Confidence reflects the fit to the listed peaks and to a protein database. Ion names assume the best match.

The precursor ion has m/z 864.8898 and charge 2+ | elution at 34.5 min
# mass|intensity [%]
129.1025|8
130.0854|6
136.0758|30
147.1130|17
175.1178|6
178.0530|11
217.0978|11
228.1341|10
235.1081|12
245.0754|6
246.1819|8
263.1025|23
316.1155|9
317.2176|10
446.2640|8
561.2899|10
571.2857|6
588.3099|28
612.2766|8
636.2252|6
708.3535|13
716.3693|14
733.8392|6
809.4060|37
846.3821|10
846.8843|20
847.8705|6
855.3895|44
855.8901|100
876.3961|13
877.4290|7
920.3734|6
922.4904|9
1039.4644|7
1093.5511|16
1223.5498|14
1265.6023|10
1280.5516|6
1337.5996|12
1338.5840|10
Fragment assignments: 147.1130 y1 +K | 246.1819 y2 +V | 317.2176 y3 +A | 446.2640 y4 +E | 561.2899 y5 +D | 708.3535 y6 +F | 809.4060 y7 +T | 922.4904 y8 +I | 1093.5511 y10 +GN | 1265.6023 y12 +GD | 733.8392 y14++ +SN | 263.1025 b2 +FD | 636.2252 b6 | 920.3734 b9 +GNI | 129.1025 y1-H2O | 130.0854 y1-NH3 | 235.1081 a2 | 855.8901 p-H2O++ | 245.0754 internal-DE | 316.1155 internal-DEA
Assignment: FDSNGDGNITFDEAVK (99%)
Mods: none
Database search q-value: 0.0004
Protein: Calcium-binding protein A (cbpA, P42529)
Residues: 16-31
Taxon: Dictyostelium discoideum
Order not shown by the fragments: F1-D2, S3-N4, G5-D6, G7-N8
Likely also present: GGLYGGPSYC(cam)GAPTSQR/2 at m/z 864.39, with 175.1178 y1 | 228.1341 b3 | 588.3099 y5 | 716.3693 y7 | 876.3961 y8 | 1039.4644 y9 | 1223.5498 y11 | 1337.5996 y13 | 1338.5840 b14

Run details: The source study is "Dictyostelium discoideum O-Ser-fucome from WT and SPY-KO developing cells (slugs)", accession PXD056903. The sample is from Dictyostelium discoideum. Recorded for this sample: strain: AX3; genotype: wild type; treatment: immunoprecipitation with anti-O-Ser-fucose antibody; extract: anti-FOS immunoprecipitate. The sample was digested using trypsin. MS instrument: Q Exactive Plus | fragmentation: HCD.